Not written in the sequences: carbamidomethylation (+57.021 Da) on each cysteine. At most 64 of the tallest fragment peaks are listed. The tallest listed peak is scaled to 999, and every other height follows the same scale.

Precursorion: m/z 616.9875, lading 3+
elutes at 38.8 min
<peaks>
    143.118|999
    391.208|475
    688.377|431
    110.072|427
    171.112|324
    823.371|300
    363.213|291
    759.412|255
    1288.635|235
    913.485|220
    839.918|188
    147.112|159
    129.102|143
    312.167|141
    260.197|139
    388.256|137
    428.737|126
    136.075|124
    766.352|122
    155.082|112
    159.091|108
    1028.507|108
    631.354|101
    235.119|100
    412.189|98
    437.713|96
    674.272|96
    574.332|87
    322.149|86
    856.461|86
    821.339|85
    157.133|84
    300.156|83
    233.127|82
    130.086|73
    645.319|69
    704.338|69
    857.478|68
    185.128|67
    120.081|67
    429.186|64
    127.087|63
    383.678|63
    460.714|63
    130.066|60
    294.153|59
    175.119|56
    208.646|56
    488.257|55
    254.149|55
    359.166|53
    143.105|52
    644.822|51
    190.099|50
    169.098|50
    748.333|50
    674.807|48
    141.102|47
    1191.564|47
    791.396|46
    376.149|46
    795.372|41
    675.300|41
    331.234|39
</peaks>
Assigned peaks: 143.118 is a(2), 391.208 is int(PGVH), 688.377 is y(7), 110.072 is immonium H, 171.112 is b(2), 759.412 is y(8), 1288.635 is y(13), 913.485 is y(10), 839.918 is y(17)²⁺, 147.112 is y(1), 129.102 is y(1)-H2O, 260.197 is y(2), 388.256 is y(4), 428.737 is y(9)²⁺, 136.075 is immonium Y, 155.082 is int(PG), 159.091 is immonium W, 1028.507 is y(11), 631.354 is y(6), 235.119 is int(HP), 574.332 is y(5), 856.461 is y(9), 157.133 is int(AL-CO), 130.086 is y(1)-NH3, 645.319 is y(13)²⁺ M+1, 704.338 is y(14)-H2O²⁺, 185.128 is int(AL), 127.087 is int(PG-CO), 294.153 is int(GVH), 488.257 is int(PGVHP), 254.149 is int(VPG), 644.822 is y(13)²⁺, 169.098 is int(PA), 141.102 is int(PA-CO), 1191.564 is y(12), 791.396 is y(16)²⁺, 376.149 is int(PYD), 795.372 is b(17)²⁺, 331.234 is y(3)
Leading candidate: AVPGVHPYDGPAGGWGALK
How sure: almost certain
Competing matches: -
Mods: none
Intensity explained: 73%
Cleavages seen: 15 of 18
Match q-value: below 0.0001
Measured neutral mass: 1847.941 Da
Residues the ladder does not order: A1-V2, G4-H6

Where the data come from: The digest was prepared with trypsin. The fragmentation method was HCD, and the measurements were made on Q Exactive.